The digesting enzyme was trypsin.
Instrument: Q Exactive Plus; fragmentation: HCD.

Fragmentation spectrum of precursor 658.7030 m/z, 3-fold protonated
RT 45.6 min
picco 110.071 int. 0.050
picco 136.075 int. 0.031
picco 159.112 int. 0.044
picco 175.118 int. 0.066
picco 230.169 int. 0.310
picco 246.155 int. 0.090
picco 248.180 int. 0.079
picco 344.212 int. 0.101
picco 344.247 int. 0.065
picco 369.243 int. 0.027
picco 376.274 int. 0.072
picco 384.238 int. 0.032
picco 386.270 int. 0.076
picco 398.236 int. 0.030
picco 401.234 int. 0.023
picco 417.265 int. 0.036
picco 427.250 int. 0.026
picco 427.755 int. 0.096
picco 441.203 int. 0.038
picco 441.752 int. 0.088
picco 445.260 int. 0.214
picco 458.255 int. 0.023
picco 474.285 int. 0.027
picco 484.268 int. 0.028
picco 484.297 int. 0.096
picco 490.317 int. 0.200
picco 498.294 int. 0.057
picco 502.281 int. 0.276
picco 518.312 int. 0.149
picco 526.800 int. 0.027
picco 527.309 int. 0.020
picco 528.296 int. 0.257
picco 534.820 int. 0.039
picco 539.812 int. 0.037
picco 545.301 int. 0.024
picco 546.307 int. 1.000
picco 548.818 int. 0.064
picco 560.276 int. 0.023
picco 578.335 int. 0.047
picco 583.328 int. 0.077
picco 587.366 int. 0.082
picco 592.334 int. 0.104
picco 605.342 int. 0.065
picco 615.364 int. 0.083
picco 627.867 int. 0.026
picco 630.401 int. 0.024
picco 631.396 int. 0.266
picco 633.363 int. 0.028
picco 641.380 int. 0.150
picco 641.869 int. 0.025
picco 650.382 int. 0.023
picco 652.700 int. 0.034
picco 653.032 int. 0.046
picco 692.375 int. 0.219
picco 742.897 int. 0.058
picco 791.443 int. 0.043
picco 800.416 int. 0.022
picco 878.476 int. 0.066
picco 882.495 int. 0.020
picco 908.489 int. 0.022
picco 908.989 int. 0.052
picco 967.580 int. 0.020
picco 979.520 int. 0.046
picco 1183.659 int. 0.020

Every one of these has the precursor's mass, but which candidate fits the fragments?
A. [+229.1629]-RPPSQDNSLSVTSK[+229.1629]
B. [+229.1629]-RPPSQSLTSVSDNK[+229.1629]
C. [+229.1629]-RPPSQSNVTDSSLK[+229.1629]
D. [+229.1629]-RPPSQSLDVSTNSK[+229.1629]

Option: B; peptide: [+229.1629]-RPPSQSLTSVSDNK[+229.1629]. Matches (b and y ions) = 3 for A, 17 for B, 5 for C and 8 for D.

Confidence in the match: 0.99
Assigned peaks:
230.17: cleaved tag
692.38: y4+
490.32: y2+
592.33: b9++
441.75: b6++
583.33: b9-H2O++
386.27: b1+
376.27: y1+
878.48: y6+
605.34: y3+
548.82: b8++
742.90: b12++
498.29: b7++
979.52: y7+
653.03: p-NH3+++
791.44: y5+
539.81: b8-H2O++
652.70: p-H2O+++
398.24: b5++
641.87: b10++
650.38: b4-NH3+
1183.66: b9+
882.50: b6+